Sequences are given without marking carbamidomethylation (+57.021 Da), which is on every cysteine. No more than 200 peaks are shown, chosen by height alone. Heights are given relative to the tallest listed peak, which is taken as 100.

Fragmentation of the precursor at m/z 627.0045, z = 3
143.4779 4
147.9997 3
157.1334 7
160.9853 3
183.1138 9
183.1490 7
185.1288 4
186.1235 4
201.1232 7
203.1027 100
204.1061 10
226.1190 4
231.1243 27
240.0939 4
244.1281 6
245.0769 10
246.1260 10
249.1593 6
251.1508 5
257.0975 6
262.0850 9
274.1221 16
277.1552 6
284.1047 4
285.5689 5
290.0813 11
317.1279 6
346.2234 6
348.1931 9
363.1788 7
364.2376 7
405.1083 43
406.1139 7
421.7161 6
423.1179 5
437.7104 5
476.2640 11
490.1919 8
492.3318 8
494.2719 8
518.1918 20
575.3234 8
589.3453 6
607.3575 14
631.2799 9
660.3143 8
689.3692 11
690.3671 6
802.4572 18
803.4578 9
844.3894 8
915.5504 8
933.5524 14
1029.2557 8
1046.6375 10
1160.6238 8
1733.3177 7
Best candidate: ICEDILNVLDKHLIPS
Confidence: leaning
Also possible: none
Measured neutral mass: 1877.992 Da
Fragment matches:
203.1027	y_2
274.1221	b_2
518.1918	b_4
631.2799	b_5
246.1260	a_2
405.1083	int. CED
492.3318	int. KHLI
494.2719	int. LDKH
204.1061	y_2 13C
406.1139	int. CED 13C

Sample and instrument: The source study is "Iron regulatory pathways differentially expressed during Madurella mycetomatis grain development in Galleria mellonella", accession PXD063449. The sample under study is from Madurella mycetomatis. Recorded for this sample: strain: MM55; material: mycelia; treatment: iron limitation; time: 7 days; medium: iron-deplete yeast nitrogen base with glucose and glutamine, pH 6.5; extract: SDS lysate, FASP tryptic digest. Protein cleavage by trypsin. The instrument was Q Exactive, and the fragmentation method was HCD.